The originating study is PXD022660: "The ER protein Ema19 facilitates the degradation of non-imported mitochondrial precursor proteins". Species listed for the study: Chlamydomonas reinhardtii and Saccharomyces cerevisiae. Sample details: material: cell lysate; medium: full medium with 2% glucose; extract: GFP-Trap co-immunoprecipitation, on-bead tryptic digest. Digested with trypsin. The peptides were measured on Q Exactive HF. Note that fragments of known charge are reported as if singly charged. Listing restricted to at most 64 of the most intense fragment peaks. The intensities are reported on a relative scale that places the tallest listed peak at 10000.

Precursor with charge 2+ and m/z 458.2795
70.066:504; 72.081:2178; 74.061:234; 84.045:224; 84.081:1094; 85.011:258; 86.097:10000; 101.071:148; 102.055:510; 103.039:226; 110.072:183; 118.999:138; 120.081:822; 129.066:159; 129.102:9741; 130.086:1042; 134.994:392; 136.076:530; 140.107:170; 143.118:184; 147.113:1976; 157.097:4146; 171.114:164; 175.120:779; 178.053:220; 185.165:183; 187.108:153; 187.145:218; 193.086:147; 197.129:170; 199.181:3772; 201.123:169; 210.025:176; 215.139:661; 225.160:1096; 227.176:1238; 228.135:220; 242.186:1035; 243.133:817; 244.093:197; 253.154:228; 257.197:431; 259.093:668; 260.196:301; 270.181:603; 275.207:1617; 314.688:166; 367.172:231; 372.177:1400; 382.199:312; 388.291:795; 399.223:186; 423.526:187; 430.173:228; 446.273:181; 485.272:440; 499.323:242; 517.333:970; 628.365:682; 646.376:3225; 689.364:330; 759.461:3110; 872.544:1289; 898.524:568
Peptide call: (+43.01)-LLEEIKK (prob. 0.85) or anything else (prob. 0.15)
PTMs: carbamylation on the N-terminus
Theoretical neutral mass: 914.5437 Da
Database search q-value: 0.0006
From protein: Nucleolar protein 58 (NOP58, Q12499)
Organism: Saccharomyces cerevisiae
Order not shown by the fragments: none
Peak identities: 84.045: imm(E-H2O), 84.081: imm(K-NH3), 86.097: imm(L/I), 102.055: imm(E), 129.102: a(1), 130.086: y(1)-NH3, 147.113: y(1), 157.097: b(1), 215.139: internal LE-CO, 242.186: a(2), 243.133: internal LE, 257.197: y(2)-H2O, 259.093: internal EE, 270.181: b(2), 275.207: y(2), 314.688: y(5)-H2O++, 372.177: internal LEE, 388.291: y(3), 399.223: b(3), 499.323: y(4)-H2O, 517.333: y(4), 628.365: y(5)-H2O, 646.376: y(5), 759.461: y(6)